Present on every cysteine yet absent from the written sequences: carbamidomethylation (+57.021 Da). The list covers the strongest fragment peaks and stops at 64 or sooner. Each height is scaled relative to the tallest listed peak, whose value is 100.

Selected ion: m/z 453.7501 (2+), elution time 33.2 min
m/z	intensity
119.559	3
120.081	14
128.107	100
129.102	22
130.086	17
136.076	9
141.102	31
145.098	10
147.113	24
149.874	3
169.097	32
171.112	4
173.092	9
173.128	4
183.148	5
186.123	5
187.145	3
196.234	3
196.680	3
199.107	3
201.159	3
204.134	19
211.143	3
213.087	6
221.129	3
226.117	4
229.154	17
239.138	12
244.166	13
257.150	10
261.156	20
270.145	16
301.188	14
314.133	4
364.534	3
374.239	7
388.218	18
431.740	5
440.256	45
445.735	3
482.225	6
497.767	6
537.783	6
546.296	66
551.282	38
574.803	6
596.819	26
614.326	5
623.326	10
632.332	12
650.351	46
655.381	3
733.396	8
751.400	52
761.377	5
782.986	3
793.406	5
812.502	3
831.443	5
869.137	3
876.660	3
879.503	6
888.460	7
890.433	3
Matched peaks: y1 = 147.11, y2 = 244.17, y3 = 301.19, y4 = 388.22, y5 = 551.28, y6 = 650.35, y7 = 751.40, b2 = 257.15, y1-18 = 129.10, y1-17 = 130.09, b2-18 = 239.14, a1 = 128.11, a2 = 229.15, immonium Y = 136.08
Top candidate: (+42.01)-LTVYSGPK (99%)
PTMs: acetylation on the N-terminus
Formula: C42H67N9O13
Monoisotopic mass: 905.4858 Da
Intensity explained: 46%
Cleavages seen: 7 of 7
Protein match: Integrin alpha-8 (ITGA8, P53708)

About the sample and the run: Organism of origin: Homo sapiens. Peptides were produced with trypsin as the protease. The technique used to fragment the peptides was HCD.